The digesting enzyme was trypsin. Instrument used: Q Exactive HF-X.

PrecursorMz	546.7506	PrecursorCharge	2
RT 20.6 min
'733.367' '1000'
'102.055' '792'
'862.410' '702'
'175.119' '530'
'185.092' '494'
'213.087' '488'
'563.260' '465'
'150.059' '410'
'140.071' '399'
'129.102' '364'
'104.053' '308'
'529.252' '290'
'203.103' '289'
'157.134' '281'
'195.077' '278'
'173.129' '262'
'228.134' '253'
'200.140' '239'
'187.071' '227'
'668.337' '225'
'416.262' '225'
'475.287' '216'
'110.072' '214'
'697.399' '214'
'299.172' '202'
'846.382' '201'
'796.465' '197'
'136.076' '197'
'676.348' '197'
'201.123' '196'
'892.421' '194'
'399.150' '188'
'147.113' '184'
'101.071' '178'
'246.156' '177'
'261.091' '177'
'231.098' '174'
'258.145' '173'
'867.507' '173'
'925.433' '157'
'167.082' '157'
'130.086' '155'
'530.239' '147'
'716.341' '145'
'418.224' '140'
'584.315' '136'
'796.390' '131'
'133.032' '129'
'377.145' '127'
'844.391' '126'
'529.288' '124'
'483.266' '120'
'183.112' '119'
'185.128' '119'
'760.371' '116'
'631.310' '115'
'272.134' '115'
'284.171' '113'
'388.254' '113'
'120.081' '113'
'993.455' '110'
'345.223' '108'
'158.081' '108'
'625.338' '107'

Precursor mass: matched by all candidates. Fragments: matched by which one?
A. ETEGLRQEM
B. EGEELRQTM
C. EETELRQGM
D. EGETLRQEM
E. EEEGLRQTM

A, sequence ETEGLRQEM. b and y ion matches: 7 for A, 2 for B, 2 for C, 5 for D and 1 for E.

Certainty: 0.99
Identified fragments:
imm. Q	101.07
a1	102.06
imm. M	104.05
y1	150.06
int EG	187.07
a2	203.10
b2-H2O	213.09
b2	231.10
y2-H2O	261.09
b4-H2O	399.15
b5	530.24
y4	563.26
b6-H2O	668.34
y5	676.35
y6-NH3	716.34
y6	733.37
b7-H2O	796.39
y7-H2O	844.39
y7	862.41
b8-H2O	925.43